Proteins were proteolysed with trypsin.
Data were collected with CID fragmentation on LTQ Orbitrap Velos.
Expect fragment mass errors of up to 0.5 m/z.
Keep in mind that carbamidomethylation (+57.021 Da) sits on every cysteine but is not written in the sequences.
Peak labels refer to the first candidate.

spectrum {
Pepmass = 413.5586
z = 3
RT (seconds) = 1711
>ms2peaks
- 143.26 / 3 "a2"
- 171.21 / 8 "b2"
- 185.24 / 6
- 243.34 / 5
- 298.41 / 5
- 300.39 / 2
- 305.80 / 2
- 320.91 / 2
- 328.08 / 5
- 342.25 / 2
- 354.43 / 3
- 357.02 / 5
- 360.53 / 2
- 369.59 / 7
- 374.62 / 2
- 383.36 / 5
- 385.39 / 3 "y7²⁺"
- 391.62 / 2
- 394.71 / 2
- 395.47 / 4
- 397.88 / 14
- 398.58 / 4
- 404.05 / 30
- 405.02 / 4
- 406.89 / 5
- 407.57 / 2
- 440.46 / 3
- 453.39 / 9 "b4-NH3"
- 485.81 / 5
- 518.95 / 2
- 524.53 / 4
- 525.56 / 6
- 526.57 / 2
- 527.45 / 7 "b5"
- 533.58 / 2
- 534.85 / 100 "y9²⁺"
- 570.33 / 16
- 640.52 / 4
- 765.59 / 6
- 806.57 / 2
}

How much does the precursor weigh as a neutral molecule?
Neutral mass: 1237.654 Da; formula: (m/z − 1.00728) × 3.

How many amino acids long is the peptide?
Residues: 11.

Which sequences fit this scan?
LGIWGEGTPFR[Label:13C(6)] (0.85); else something else (0.15)

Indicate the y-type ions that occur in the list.
y7 and y9.

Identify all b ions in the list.
b2 and b5.

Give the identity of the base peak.
The ion observed at m/z 534.85 is y9²⁺. It represents the last 9 residues (IWGEGTPFR), charge 2+.

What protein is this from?
Protein strawberry notch homolog 2 (SBNO2, Q9Y2G9), residues 436 to 446; number of other genes with the same peptide: 1.